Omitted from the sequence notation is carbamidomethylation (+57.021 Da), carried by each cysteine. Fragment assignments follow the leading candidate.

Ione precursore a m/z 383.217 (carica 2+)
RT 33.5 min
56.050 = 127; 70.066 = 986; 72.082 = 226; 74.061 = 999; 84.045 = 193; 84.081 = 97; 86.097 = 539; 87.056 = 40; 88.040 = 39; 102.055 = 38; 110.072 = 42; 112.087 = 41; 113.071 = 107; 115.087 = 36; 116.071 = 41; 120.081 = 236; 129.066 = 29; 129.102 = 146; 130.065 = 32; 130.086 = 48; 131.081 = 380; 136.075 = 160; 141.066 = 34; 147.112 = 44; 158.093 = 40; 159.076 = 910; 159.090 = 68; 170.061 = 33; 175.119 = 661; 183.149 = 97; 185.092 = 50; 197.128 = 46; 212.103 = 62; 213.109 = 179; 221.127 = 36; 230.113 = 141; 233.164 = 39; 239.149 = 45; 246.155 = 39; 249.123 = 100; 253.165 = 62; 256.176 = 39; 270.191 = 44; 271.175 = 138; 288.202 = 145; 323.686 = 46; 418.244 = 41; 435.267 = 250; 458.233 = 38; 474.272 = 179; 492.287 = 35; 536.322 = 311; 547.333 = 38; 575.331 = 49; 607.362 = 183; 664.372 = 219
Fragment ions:
74.06: a1+
86.10: imm L/I
112.09: imm R-NH3
120.08: imm F
129.07: int. GA
131.08: a2+
141.07: b2-H2O+
158.09: y1-NH3+
159.08: b2+
175.12: y1+
212.10: b3-H2O+
221.13: int. TF-CO
230.11: b3+
249.12: int. TF
270.19: y2-H2O+
271.18: y2-NH3+
288.20: y2+
323.69: y6-H2O++
418.24: y3-NH3+
435.27: y3+
536.32: y4+
607.36: y5+
664.37: y6+
Sequence: TGATFIR - almost certain, 99%
Molecular formula: C34H56N10O10
Backbone bonds with an ion: 6 of 6
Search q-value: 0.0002
Organism: Dreissena polymorpha
Precursor neutral mass: 764.419 Da

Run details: The sample was sourced from Dreissena polymorpha. The enzyme used for digestion was trypsin. MS used: Q Exactive HF.